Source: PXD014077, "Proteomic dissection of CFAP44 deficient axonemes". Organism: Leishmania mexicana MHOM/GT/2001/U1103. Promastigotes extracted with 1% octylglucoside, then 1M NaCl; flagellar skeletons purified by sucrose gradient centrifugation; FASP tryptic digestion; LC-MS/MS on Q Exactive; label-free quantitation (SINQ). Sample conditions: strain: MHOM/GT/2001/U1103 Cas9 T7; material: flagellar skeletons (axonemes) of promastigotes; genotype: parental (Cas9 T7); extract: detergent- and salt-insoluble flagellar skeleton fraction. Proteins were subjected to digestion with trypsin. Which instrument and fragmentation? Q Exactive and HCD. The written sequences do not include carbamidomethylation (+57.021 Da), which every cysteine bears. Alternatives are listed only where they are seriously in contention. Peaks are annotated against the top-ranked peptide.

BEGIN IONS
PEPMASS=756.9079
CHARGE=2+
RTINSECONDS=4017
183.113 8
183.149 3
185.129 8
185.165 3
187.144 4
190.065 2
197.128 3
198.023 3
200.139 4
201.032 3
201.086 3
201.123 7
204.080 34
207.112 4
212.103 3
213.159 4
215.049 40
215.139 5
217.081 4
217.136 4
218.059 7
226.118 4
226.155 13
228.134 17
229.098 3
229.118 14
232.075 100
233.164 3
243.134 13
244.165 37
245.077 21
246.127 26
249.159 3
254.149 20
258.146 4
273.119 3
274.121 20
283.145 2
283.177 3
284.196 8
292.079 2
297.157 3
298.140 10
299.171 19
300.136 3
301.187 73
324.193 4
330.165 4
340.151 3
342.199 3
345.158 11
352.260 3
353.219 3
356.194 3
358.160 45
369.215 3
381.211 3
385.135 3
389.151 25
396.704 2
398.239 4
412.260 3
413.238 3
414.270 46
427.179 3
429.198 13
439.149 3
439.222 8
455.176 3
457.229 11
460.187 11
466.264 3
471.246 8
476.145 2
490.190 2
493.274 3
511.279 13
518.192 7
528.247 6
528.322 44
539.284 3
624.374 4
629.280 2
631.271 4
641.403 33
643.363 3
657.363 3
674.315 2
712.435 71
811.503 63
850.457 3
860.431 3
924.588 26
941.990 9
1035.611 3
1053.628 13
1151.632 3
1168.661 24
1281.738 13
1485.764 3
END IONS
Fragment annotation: {"y2 +PK": 244.17, "y3 +G": 301.19, "y4 +L": 414.27, "y6 +LN": 641.40, "y7 +A": 712.44, "y8 +V": 811.50, "y9 +L": 924.59, "y10 +E": 1053.63, "y11 +D": 1168.66, "y12 +L": 1281.74, "b2 +AC": 232.08, "b3 +L": 345.16, "b4 +D": 460.19, "y2-H2O": 226.16, "y3-H2O": 283.18, "y6-NH3": 624.37, "y10-H2O": 1035.61, "y11-NH3": 1151.63, "a2": 204.08, "int. AL": 185.13, "int. LV-CO": 185.17, "int. LN-CO": 200.14, "int. LD-CO": 201.12, "int. LV": 213.16, "int. EL-CO": 215.14, "int. DE-CO": 217.08, "int. LN": 228.13, "int. LD": 229.12, "int. EL": 243.13, "int. DE": 245.08, "int. CL-CO": 246.13, "int. CL": 274.12, "int. LVA": 284.20, "int. ALN": 299.17, "int. ELV-H2O": 324.19, "int. LDE-H2O": 340.15, "int. ELV": 342.20, "int. LDE": 358.16, "int. CLD": 389.15, "int. VALN": 398.24, "int. ELVA": 413.24, "int. DELV": 457.23, "int. LDEL": 471.25, "int. CLDE": 518.19}
Possible sequences:
1. ACLDELVALNLGPK - 99%
Chemical formula: C66H113N17O21S
Calculated monoisotopic mass: 1511.8018 Da
Cleavages seen: 10 of 13
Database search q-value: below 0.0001
Species: Leishmania mexicana
Observed mass: 1511.801 Da